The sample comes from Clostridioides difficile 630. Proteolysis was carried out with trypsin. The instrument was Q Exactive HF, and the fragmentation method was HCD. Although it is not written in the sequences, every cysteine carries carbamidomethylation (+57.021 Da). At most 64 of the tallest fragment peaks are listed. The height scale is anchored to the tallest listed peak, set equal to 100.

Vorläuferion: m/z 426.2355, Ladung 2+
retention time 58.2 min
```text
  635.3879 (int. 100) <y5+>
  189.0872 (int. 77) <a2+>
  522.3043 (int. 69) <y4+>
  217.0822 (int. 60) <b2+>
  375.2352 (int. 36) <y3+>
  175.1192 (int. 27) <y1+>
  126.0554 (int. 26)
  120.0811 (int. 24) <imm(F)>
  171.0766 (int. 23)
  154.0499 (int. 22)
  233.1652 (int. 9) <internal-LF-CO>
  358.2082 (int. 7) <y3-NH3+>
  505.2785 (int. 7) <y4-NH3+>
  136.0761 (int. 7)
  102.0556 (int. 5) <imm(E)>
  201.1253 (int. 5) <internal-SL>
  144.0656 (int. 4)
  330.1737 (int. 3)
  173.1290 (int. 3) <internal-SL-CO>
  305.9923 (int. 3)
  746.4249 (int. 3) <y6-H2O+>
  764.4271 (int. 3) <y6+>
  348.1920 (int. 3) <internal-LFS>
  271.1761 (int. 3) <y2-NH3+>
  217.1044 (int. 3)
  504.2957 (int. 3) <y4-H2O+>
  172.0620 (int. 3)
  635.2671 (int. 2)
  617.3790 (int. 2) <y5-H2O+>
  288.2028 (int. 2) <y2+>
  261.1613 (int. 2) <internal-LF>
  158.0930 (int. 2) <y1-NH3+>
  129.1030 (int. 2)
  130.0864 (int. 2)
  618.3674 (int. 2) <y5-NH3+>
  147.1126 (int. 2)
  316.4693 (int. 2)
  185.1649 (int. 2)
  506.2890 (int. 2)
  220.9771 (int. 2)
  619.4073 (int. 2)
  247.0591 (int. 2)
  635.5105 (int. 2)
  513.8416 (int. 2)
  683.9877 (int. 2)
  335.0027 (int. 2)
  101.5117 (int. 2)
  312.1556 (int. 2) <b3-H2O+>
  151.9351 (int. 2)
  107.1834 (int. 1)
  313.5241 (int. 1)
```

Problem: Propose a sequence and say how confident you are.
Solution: SELFSLR
Match probability: 0.99
Could also be: none

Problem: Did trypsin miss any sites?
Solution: None were missed.

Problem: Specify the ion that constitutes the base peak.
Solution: For m/z 635.3879, the assignment is y5+: the last 5 residues (LFSLR), charge 1+.

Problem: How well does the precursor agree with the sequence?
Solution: +1.9 ppm, based on a calculated m/z of 426.2347.

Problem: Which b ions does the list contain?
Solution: b2.